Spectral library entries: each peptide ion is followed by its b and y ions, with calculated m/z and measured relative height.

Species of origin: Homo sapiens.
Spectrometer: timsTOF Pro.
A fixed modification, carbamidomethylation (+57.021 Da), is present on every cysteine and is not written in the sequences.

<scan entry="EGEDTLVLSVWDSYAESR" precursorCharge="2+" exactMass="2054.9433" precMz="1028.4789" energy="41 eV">
<peak_list>
  <peak mz="645.273" ab="523" annotation="b6"/>
  <peak mz="712.326" ab="999" annotation="y6"/>
  <peak mz="744.341" ab="428" annotation="b7"/>
  <peak mz="827.353" ab="533" annotation="y7"/>
  <peak mz="857.425" ab="466" annotation="b8"/>
  <peak mz="944.457" ab="742" annotation="b9"/>
  <peak mz="1013.432" ab="647" annotation="y8"/>
  <peak mz="1199.533" ab="666" annotation="y10"/>
</peak_list>
</scan>

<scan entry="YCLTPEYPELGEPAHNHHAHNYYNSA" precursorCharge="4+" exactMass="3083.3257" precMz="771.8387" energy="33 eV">
<peak_list>
  <peak mz="291.130" ab="592" annotation="y3"/>
  <peak mz="324.101" ab="434" annotation="b2"/>
  <peak mz="437.185" ab="986" annotation="b3"/>
  <peak mz="454.193" ab="320" annotation="y4"/>
  <peak mz="538.233" ab="999" annotation="b4"/>
  <peak mz="538.731" ab="579" annotation="y9++"/>
  <peak mz="617.257" ab="557" annotation="y5"/>
  <peak mz="635.286" ab="188" annotation="b5"/>
  <peak mz="731.299" ab="79" annotation="y6"/>
  <peak mz="732.811" ab="315" annotation="y12++"/>
  <peak mz="764.328" ab="740" annotation="b6"/>
  <peak mz="768.330" ab="232" annotation="y13++"/>
  <peak mz="816.856" ab="517" annotation="y14++"/>
  <peak mz="879.396" ab="508" annotation="b15++"/>
  <peak mz="881.377" ab="285" annotation="y15++"/>
  <peak mz="909.888" ab="438" annotation="y16++"/>
  <peak mz="927.392" ab="394" annotation="b7"/>
  <peak mz="936.417" ab="364" annotation="b16++"/>
  <peak mz="939.396" ab="390" annotation="y8"/>
  <peak mz="966.430" ab="557" annotation="y17++"/>
  <peak mz="1030.952" ab="394" annotation="y18++"/>
  <peak mz="1073.476" ab="123" annotation="b18++"/>
  <peak mz="1076.454" ab="517" annotation="y9"/>
  <peak mz="1079.478" ab="740" annotation="y19++"/>
  <peak mz="1153.487" ab="175" annotation="b9"/>
  <peak mz="1161.010" ab="280" annotation="y20++"/>
  <peak mz="1225.531" ab="324" annotation="y21++"/>
</peak_list>
</scan>

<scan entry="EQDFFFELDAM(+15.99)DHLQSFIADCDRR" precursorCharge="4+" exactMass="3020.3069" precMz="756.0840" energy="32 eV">
<peak_list>
  <peak mz="303.642" ab="666" annotation="y4++"/>
  <peak mz="520.204" ab="800" annotation="b4"/>
  <peak mz="570.267" ab="999" annotation="y9++"/>
  <peak mz="667.272" ab="58" annotation="b5"/>
  <peak mz="690.838" ab="788" annotation="y11++"/>
  <peak mz="721.305" ab="295" annotation="y5"/>
  <peak mz="890.399" ab="800" annotation="y14++"/>
  <peak mz="925.917" ab="359" annotation="y15++"/>
  <peak mz="943.383" ab="493" annotation="b7"/>
  <peak mz="983.431" ab="500" annotation="y16++"/>
  <peak mz="1039.973" ab="218" annotation="y17++"/>
  <peak mz="1056.467" ab="135" annotation="b8"/>
  <peak mz="1104.494" ab="544" annotation="y18++"/>
</peak_list>
</scan>

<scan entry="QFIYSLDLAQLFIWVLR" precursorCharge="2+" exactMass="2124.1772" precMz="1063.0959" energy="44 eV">
<peak_list>
  <peak mz="288.203" ab="609" annotation="y2"/>
  <peak mz="387.271" ab="266" annotation="y3"/>
  <peak mz="389.218" ab="657" annotation="b3"/>
  <peak mz="552.282" ab="742" annotation="b4"/>
  <peak mz="573.351" ab="913" annotation="y4"/>
  <peak mz="639.314" ab="733" annotation="b5"/>
  <peak mz="686.435" ab="428" annotation="y5"/>
  <peak mz="752.398" ab="428" annotation="b6"/>
  <peak mz="833.503" ab="999" annotation="y6"/>
  <peak mz="867.425" ab="466" annotation="b7"/>
  <peak mz="946.587" ab="457" annotation="y7"/>
  <peak mz="980.509" ab="86" annotation="b8"/>
  <peak mz="1074.646" ab="647" annotation="y8"/>
  <peak mz="1145.683" ab="619" annotation="y9"/>
  <peak mz="1179.604" ab="752" annotation="b10"/>
  <peak mz="1373.794" ab="342" annotation="y11"/>
</peak_list>
</scan>

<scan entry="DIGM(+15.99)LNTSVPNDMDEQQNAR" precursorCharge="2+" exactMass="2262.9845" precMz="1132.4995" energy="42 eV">
<peak_list>
  <peak mz="488.258" ab="749" annotation="y4"/>
  <peak mz="546.259" ab="999" annotation="b5"/>
  <peak mz="848.382" ab="450" annotation="b8"/>
  <peak mz="860.386" ab="430" annotation="y7"/>
  <peak mz="947.450" ab="769" annotation="b9"/>
</peak_list>
</scan>

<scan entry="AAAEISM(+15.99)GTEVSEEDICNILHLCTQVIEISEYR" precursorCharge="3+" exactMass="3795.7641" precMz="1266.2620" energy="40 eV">
<peak_list>
  <peak mz="456.245" ab="999" annotation="b5"/>
  <peak mz="554.257" ab="299" annotation="y4"/>
  <peak mz="1131.074" ab="470" annotation="y18++"/>
  <peak mz="1317.630" ab="307" annotation="y21++"/>
  <peak mz="1361.147" ab="444" annotation="y22++"/>
</peak_list>
</scan>

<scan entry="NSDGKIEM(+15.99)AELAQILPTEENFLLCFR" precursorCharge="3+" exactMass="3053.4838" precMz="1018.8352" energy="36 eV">
<peak_list>
  <peak mz="481.716" ab="990" annotation="b9++"/>
  <peak mz="482.218" ab="388" annotation="y3"/>
  <peak mz="702.327" ab="982" annotation="b13++"/>
  <peak mz="713.345" ab="715" annotation="y11++"/>
  <peak mz="758.869" ab="999" annotation="b14++"/>
  <peak mz="815.411" ab="887" annotation="b15++"/>
  <peak mz="891.388" ab="836" annotation="b8"/>
  <peak mz="1230.602" ab="947" annotation="b22++"/>
  <peak mz="1275.589" ab="560" annotation="b12"/>
  <peak mz="1629.815" ab="517" annotation="b15"/>
</peak_list>
</scan>

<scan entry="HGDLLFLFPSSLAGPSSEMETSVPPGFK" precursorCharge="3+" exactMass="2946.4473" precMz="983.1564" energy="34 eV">
<peak_list>
  <peak mz="448.255" ab="532" annotation="y4"/>
  <peak mz="536.283" ab="532" annotation="b5"/>
  <peak mz="545.308" ab="999" annotation="y5"/>
  <peak mz="644.377" ab="275" annotation="y6"/>
  <peak mz="683.351" ab="435" annotation="b6"/>
  <peak mz="731.409" ab="442" annotation="y7"/>
  <peak mz="746.853" ab="659" annotation="y14++"/>
  <peak mz="775.364" ab="698" annotation="y15++"/>
  <peak mz="796.435" ab="461" annotation="b7"/>
  <peak mz="810.882" ab="608" annotation="y16++"/>
  <peak mz="867.424" ab="967" annotation="y17++"/>
  <peak mz="928.465" ab="563" annotation="b18++"/>
  <peak mz="943.504" ab="173" annotation="b8"/>
  <peak mz="961.499" ab="474" annotation="y9"/>
  <peak mz="993.985" ab="640" annotation="b19++"/>
  <peak mz="1002.983" ab="596" annotation="y20++"/>
  <peak mz="1058.506" ab="544" annotation="b20++"/>
  <peak mz="1076.517" ab="672" annotation="y21++"/>
  <peak mz="1092.539" ab="275" annotation="y10"/>
  <peak mz="1202.080" ab="653" annotation="b23++"/>
  <peak mz="1214.620" ab="500" annotation="b11"/>
  <peak mz="1398.742" ab="340" annotation="b13"/>
  <peak mz="1549.720" ab="403" annotation="y15"/>
</peak_list>
</scan>

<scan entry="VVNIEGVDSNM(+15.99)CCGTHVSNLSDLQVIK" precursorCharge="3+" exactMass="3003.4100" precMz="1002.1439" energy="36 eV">
<peak_list>
  <peak mz="313.187" ab="992" annotation="b3"/>
  <peak mz="426.271" ab="766" annotation="b4"/>
  <peak mz="555.314" ab="999" annotation="b5"/>
  <peak mz="826.430" ab="343" annotation="b8"/>
  <peak mz="915.945" ab="671" annotation="y16++"/>
  <peak mz="1027.505" ab="715" annotation="b10"/>
  <peak mz="1147.514" ab="503" annotation="y20++"/>
  <peak mz="1290.080" ab="211" annotation="y23++"/>
</peak_list>
</scan>

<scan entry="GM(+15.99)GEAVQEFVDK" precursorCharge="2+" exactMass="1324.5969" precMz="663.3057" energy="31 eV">
<peak_list>
  <peak mz="262.140" ab="849" annotation="y2"/>
  <peak mz="361.208" ab="907" annotation="y3"/>
  <peak mz="391.128" ab="466" annotation="b4"/>
  <peak mz="508.277" ab="999" annotation="y4"/>
  <peak mz="561.234" ab="549" annotation="b6"/>
  <peak mz="637.319" ab="450" annotation="y5"/>
  <peak mz="689.292" ab="591" annotation="b7"/>
  <peak mz="765.378" ab="741" annotation="y6"/>
  <peak mz="818.335" ab="425" annotation="b8"/>
  <peak mz="864.446" ab="599" annotation="y7"/>
  <peak mz="935.483" ab="708" annotation="y8"/>
  <peak mz="1064.526" ab="799" annotation="y9"/>
  <peak mz="1121.547" ab="566" annotation="y10"/>
</peak_list>
</scan>

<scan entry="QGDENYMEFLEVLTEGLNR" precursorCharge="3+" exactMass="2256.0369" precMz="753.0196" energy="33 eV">
<peak_list>
  <peak mz="402.246" ab="839" annotation="y3"/>
  <peak mz="459.267" ab="999" annotation="y4"/>
  <peak mz="588.310" ab="801" annotation="y5"/>
  <peak mz="689.358" ab="839" annotation="y6"/>
  <peak mz="802.442" ab="160" annotation="y7"/>
  <peak mz="901.510" ab="580" annotation="y8"/>
  <peak mz="967.346" ab="419" annotation="b8"/>
  <peak mz="1030.553" ab="666" annotation="y9"/>
  <peak mz="1114.415" ab="271" annotation="b9"/>
</peak_list>
</scan>

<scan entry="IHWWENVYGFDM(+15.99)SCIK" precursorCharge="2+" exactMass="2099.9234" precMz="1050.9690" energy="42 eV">
<peak_list>
  <peak mz="437.230" ab="731" annotation="b3"/>
  <peak mz="623.309" ab="999" annotation="b4"/>
  <peak mz="654.295" ab="500" annotation="y5"/>
  <peak mz="752.352" ab="490" annotation="b5"/>
  <peak mz="769.322" ab="906" annotation="y6"/>
  <peak mz="965.463" ab="805" annotation="b7"/>
  <peak mz="973.412" ab="204" annotation="y8"/>
  <peak mz="1136.475" ab="231" annotation="y9"/>
  <peak mz="1349.586" ab="231" annotation="y11"/>
</peak_list>
</scan>